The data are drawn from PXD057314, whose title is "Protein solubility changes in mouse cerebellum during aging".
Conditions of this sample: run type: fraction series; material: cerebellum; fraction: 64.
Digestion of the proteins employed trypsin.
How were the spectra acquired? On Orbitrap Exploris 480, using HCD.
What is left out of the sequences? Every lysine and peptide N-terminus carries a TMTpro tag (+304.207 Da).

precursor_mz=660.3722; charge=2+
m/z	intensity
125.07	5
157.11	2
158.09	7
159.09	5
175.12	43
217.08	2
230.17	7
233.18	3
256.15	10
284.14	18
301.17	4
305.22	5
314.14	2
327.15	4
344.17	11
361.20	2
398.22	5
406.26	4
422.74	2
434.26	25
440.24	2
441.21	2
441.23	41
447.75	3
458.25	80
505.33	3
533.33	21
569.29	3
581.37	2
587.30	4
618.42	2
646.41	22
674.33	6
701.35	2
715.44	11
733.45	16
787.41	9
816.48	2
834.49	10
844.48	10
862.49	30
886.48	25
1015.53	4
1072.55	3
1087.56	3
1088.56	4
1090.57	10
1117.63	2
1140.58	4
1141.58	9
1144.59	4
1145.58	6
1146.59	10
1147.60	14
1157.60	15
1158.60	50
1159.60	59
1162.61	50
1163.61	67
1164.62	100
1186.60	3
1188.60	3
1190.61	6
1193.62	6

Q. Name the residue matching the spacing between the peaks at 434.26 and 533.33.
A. For a gap of 99.07, the match is valine (V), with residue mass 99.07.

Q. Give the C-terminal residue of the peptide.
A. That is arginine (R).

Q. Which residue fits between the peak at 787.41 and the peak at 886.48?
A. A residue mass of 99.07, that of valine (V), matches the observed gap of 99.07.

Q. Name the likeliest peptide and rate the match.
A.
1. EVLSEPWR 99%

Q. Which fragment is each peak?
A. 175.12 = y_1; 361.20 = y_2; 458.25 = y_3; 587.30 = y_4; 674.33 = y_5; 787.41 = y_6; 886.48 = y_7; 434.26 = b_1; 533.33 = b_2; 646.41 = b_3; 733.45 = b_4; 862.49 = b_5; 157.11 = y_1-H2O; 158.09 = y_1-NH3; 344.17 = y_2-NH3; 440.24 = y_3-H2O; 441.23 = y_3-NH3; 569.29 = y_4-H2O; 715.44 = b_4-H2O; 844.48 = b_5-H2O; 406.26 = a_1; 505.33 = a_2; 618.42 = a_3; 834.49 = a_5; 217.08 = int(SE); 256.15 = int(PW-CO); 284.14 = int(PW); 314.14 = int(SEP); 159.09 = immonium W; 305.22 = tag ion

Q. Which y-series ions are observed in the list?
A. y1, y2, y3, y4, y5, y6 and y7.

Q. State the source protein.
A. Carnitine O-palmitoyltransferase 1, liver isoform (Cpt1a, P97742), residues 676 to 683.